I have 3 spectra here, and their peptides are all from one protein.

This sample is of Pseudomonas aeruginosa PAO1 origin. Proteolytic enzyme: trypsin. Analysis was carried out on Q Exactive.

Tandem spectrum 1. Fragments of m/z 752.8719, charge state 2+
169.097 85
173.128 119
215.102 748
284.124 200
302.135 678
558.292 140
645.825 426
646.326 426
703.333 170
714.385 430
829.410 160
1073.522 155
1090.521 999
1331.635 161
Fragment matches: 558.292 y5, 714.385 y6, 829.410 y7, 1090.521 y9, 645.825 y11^2+, 703.333 y12^2+, 215.102 b2, 302.135 b3, 1073.522 y9-NH3, 284.124 b3-H2O, 646.326 y11^2+ M+1
Interpretation: VDSINFDRPENAK [0.99]

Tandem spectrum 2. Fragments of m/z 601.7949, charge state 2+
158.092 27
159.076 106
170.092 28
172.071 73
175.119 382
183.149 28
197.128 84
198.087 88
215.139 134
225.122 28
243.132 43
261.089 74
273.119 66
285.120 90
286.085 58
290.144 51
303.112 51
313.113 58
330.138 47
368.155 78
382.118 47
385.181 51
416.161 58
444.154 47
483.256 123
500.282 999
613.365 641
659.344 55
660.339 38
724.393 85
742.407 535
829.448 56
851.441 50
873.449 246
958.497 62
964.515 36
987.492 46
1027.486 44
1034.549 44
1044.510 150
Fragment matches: 175.119 y1, 290.144 y2, 500.282 y4, 613.365 y5, 742.407 y6, 873.449 y7, 987.492 y8, 1044.510 y9, 159.076 b2, 330.138 b4, 158.092 y1-NH3, 273.119 y2-NH3, 483.256 y4-NH3, 724.393 y6-H2O, 1027.486 y9-NH3, 198.087 b3-H2O, 313.113 b4-NH3, 444.154 b5-NH3, 172.071 int. GN, 215.139 int. EL-CO, 225.122 int. EL-H2O, 243.132 int. EL, 261.089 int. ME, 303.112 int. GNM
Interpretation: GTGNMELPLDR [0.99]

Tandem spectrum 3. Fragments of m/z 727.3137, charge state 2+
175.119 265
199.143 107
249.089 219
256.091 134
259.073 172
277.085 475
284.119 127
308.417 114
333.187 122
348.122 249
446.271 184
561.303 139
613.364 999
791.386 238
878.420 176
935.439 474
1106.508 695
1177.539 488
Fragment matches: 175.119 y1, 333.187 y3, 446.271 y4, 561.303 y5, 791.386 y7, 878.420 y8, 935.439 y9, 1106.508 y11, 1177.539 y12, 277.085 b2, 348.122 b3, 259.073 b2-H2O, 249.089 a2
Interpretation: M(+15.99)EAGNGSTEDLTGR [0.99]

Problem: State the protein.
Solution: Transcription termination factor Rho (rho, Q9HTV1).

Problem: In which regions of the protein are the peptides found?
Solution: VDSINFDRPENAK (116-128), MEAGNGSTEDLTGR (147-160), GTGNMELPLDR (337-347).

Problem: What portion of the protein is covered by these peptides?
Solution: Covered: 38 of 419 residues = 9%.